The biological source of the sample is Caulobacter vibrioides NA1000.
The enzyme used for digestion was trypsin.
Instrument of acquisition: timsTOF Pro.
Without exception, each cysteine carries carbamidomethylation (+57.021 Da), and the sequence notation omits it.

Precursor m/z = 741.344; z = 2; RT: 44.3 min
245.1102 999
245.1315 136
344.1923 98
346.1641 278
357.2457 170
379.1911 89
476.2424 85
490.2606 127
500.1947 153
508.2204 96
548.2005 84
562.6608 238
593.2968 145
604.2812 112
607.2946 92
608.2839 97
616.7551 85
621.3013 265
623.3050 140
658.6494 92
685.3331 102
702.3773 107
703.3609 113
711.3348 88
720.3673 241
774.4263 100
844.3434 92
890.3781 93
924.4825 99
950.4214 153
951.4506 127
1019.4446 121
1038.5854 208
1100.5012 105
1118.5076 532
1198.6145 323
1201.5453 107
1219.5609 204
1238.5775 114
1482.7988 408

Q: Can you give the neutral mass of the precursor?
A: Computed: 1480.673 Da. Method: (m/z − 1.00728) × 2.

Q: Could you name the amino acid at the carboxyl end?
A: Residue: glutamate (E).

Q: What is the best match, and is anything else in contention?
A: LTFQMVDDSVTPE
P(correct): 99%

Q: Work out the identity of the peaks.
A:
245.1102 → y2
490.2606 → b4
621.3013 → b5
720.3673 → b6
950.4214 → b8
344.1923 → b3-H2O
604.2812 → b5-NH3
1019.4446 → b9-H2O
1118.5076 → b10-H2O
1219.5609 → b11-H2O
508.2204 → int TFQM

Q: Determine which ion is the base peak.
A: m/z 245.1102 corresponds to y2, i.e. the last 2 residues (PE), charge 1+.

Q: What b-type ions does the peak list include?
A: b4, b5, b6 and b8.

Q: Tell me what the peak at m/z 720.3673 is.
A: The signal at m/z 720.3673 corresponds to b6, namely the first 6 residues (LTFQMV), charge 1+.

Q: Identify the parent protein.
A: Protein translocase subunit SecD (secD, A0A0H3C9Q4), residues 212 to 224.